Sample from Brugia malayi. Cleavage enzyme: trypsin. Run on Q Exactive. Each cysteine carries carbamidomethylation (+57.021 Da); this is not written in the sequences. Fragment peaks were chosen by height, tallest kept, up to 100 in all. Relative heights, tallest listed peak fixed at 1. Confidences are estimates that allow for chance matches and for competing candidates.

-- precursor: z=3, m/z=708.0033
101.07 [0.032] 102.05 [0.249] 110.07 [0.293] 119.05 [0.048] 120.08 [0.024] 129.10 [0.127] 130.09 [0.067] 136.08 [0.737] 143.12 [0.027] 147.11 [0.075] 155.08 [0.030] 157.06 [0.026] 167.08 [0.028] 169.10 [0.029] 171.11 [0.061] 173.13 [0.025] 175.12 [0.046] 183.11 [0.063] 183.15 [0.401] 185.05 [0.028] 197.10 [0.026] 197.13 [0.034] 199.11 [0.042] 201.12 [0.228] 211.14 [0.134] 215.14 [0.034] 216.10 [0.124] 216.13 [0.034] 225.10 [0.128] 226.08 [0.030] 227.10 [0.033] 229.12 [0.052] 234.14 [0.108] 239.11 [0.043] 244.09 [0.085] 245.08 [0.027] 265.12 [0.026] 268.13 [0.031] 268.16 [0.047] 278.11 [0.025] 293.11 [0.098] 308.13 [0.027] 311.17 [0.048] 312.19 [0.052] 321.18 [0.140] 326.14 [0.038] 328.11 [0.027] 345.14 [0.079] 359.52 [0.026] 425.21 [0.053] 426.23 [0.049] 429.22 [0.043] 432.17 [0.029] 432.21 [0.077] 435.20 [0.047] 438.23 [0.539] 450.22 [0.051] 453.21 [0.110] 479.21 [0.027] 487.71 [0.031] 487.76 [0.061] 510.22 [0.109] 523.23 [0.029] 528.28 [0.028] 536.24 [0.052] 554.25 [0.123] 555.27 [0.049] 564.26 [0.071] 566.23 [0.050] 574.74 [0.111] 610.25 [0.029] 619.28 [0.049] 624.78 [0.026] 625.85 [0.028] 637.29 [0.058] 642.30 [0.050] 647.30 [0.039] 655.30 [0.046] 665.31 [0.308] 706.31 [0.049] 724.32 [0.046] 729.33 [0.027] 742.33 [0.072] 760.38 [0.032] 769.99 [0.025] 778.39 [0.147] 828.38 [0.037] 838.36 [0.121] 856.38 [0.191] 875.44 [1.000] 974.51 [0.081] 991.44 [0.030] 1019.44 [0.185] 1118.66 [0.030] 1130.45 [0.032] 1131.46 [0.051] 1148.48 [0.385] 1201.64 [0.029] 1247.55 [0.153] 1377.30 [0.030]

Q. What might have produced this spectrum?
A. DISHTTSNYEVPITNESSK - 0.99

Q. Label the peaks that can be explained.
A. imm(E) 102.05; imm(H) 110.07; y1-H2O 129.10; y1-NH3 130.09; imm(Y) 136.08; y1 147.11; int PI-CO 183.15; int SH-CO 197.10; int VP 197.13; a2 201.12; int PI 211.14; int IT 215.14; int TN 216.10; y2-H2O 216.13; int SH 225.10; int NE-H2O 226.08; b2 229.12; y2 234.14; int HT 239.11; int NE 244.09; int YE-CO 265.12; int NY 278.11; int YE 293.11; int SHT-H2O 308.13; int PIT 312.19; y3 321.18; int SHT 326.14; int TNE 345.14; a4 425.21; int PITN 426.23; y8-H2O^2 429.22; int TNES 432.17; y4-H2O 432.21; b4-H2O 435.20; y8^2 438.23; y4 450.22; b4 453.21; y9^2 487.76; b9^2 510.22; b5-H2O 536.24; b5 554.25; int PITNE 555.27; y5 564.26; b10-NH3^2 566.23; b10^2 574.74; b6-H2O 637.29; int PITNES 642.30; y6-H2O 647.30; b6 655.30; y6 665.31; b7-H2O 724.32; b7 742.33; y7-H2O 760.38; y7 778.39; b15-NH3^2 828.38; b8-H2O 838.36; b8 856.38; y8 875.44; y9 974.51; a9 991.44; b9 1019.44; b10-NH3 1131.46; b10 1148.48; b11 1247.55

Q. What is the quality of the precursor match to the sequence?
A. The calculated m/z is 708.0027, so the error is +0.9 ppm.